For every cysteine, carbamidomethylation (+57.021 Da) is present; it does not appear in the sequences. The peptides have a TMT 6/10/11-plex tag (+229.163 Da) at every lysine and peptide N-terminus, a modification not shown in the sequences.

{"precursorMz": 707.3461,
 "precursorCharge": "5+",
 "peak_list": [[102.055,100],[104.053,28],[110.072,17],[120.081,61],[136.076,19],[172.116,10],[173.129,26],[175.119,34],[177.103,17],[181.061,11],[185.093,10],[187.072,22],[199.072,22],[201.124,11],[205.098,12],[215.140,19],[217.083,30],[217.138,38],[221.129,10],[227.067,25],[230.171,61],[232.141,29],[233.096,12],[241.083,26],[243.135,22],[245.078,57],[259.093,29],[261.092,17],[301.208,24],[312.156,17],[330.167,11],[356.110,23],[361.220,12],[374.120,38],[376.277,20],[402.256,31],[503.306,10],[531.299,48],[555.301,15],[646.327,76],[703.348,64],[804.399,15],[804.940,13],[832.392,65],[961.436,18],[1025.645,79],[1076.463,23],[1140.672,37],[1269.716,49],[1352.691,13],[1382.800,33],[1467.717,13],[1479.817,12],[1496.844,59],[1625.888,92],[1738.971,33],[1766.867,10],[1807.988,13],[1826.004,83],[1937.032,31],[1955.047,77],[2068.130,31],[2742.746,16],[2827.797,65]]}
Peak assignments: 102.055 = imm E, 104.053 = imm M, 110.072 = imm H, 173.129 = int SI-CO, 175.119 = y1, 187.072 = int GE, 199.072 = int ES-H2O, 201.124 = int SI, 215.140 = int IE-CO, 217.083 = int ES, 227.067 = int ED-H2O, 230.171 = tag ion, 233.096 = int EM-CO, 241.083 = int EE-H2O, 243.135 = int IE, 245.078 = int ED, 259.093 = int EE, 261.092 = int EM, 301.208 = b1, 312.156 = int IES-H2O, 330.167 = int IES, 356.110 = int EED-H2O, 361.220 = y3, 374.120 = int EED, 402.256 = b2, 503.306 = a3, 531.299 = b3, 555.301 = y5, 646.327 = b4, 703.348 = b5, 804.399 = a6, 804.940 = y12-NH3++, 832.392 = b6, 961.436 = b7, 1025.645 = y7, 1076.463 = b8, 1140.672 = y8, 1269.716 = y9, 1382.800 = y10, 1479.817 = y11-NH3, 1496.844 = y11, 1625.888 = y12, 1738.971 = y13, 1766.867 = prec++, 1807.988 = y14-H2O, 1826.004 = y14, 1937.032 = y15-H2O, 1955.047 = y15, 2068.130 = y16
Putative peptide: ATEDGEEDEEMIESIENLEDLKGHSVR
Probability correct: 99%
Other contenders: nothing close
PTMs: only the fixed ones
Molecular formula: C141[13C]8H240N36[15N]2O58S
Theoretical neutral mass: 3531.6928 Da
Precursor mass error: +0.4 ppm
Explained intensity: 83%
Backbone bonds with an ion: 21 of 26
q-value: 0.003
From protein: DNA replication licensing factor MCM2 (MCM2, P49736)
Protein's organism: Homo sapiens
Neutral mass: 3531.694 Da

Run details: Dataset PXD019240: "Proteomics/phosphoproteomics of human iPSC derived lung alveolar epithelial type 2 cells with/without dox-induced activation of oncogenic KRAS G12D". The sample was taken from Homo sapiens. Sample details: strain: iPSC line with NKX2-1 GFP and SFTPC tdTomato reporters; material: iPSC-derived alveolar epithelial type 2 cells; genotype: doxycycline-inducible KRAS G12D in AAVS1; extract: whole proteome; tmt mix: doxycycline vs vehicle. The protease used was trypsin. The measurements were made on Q Exactive HF-X. Multiply charged fragments may be listed at their singly charged m/z, since the data were charge-deconvoluted.